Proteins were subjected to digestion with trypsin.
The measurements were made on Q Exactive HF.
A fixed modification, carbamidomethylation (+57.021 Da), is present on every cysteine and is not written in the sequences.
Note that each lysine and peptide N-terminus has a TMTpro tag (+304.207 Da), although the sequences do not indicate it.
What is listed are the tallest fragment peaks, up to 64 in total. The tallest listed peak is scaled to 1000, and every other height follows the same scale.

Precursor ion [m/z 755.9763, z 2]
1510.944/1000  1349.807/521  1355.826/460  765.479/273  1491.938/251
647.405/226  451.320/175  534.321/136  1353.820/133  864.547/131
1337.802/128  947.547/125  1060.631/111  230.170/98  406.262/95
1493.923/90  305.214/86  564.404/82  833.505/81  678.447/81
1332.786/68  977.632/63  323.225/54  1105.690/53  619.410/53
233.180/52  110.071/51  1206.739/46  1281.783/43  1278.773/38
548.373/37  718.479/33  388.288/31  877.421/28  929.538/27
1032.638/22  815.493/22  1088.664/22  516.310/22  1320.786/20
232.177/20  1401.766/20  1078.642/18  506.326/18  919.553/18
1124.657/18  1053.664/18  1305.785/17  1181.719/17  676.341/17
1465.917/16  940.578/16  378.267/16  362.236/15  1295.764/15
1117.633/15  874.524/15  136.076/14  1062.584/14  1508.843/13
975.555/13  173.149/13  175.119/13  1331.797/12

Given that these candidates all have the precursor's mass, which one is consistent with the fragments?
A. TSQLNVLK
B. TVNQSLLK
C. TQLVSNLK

C = TQLVSNLK. Matched b and y fragment ions: 6 for A, 6 for B and 13 for C.

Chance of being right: 99%
Annotated peaks:
305.214: tag ion
378.267: a1
406.262: b1
451.320: y1
506.326: a2
516.310: b2-H2O
534.321: b2
564.404: y2
619.410: a3
647.405: b3
678.447: y3
765.479: y4
815.493: b5-H2O
833.505: b5
864.547: y5
919.553: a6
929.538: b6-H2O
947.547: b6
977.632: y6
1032.638: a7
1060.631: b7
1088.664: y7-NH3
1105.690: y7
1510.944: parent